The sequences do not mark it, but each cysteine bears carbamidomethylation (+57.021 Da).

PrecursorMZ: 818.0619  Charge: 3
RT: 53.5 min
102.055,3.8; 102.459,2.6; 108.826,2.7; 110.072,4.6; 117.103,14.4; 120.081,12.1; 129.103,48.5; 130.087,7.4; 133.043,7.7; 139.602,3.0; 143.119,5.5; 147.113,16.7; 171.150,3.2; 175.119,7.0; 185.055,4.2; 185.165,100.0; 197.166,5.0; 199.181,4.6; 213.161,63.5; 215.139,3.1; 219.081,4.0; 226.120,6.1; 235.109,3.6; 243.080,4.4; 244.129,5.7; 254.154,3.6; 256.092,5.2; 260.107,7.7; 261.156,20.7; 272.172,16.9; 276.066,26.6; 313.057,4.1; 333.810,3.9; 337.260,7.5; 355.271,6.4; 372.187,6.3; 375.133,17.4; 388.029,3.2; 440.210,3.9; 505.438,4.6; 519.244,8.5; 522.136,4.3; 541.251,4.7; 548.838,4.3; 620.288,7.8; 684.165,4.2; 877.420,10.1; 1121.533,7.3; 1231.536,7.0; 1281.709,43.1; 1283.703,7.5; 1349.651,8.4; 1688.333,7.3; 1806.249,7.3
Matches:
1) LVVCDMDGTLLDDKGSITEENK	90%
PTMs: only the fixed ones; Molecular formula: C101H170N26O40S2; Monoisotopic mass: 2451.1509 Da; Intensity explained: 60%; Cleavages seen: 6 of 21; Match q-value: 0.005; Protein match: Cof-like hydrolase (FUT82_11570, A0A0B7GVP6); Observed mass: 2451.164 Da; Residues whose order the peaks leave open: L1-V2, V3-K14, G15-I17
Ions assigned: E immonium = 102.055, y1-H2O = 129.103, y1-NH3 = 130.087, C(cam) immonium = 133.043, y1 = 147.113, a2 = 185.165, b2 = 213.161, internal TL = 215.139, y2-NH3 = 244.129, internal VC = 260.107, y2 = 261.156, internal CD = 276.066, y3-H2O = 372.187, internal VCD = 375.133, y4 = 519.244, internal CDMD = 522.136, y5 = 620.288, y8 = 877.420

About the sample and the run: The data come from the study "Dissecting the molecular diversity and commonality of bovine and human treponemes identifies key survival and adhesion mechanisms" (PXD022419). Cell pellets lysed in SDS/DTT with heating and sonication, FASP digestion with trypsin, desalted; nanoLC on a 50 cm C18 column with a 90 min gradient; Q Exactive data-dependent top-10 HCD. Sample details: material: cell pellet. Enzyme used for proteolysis: trypsin. What were the spectra measured on? Q Exactive.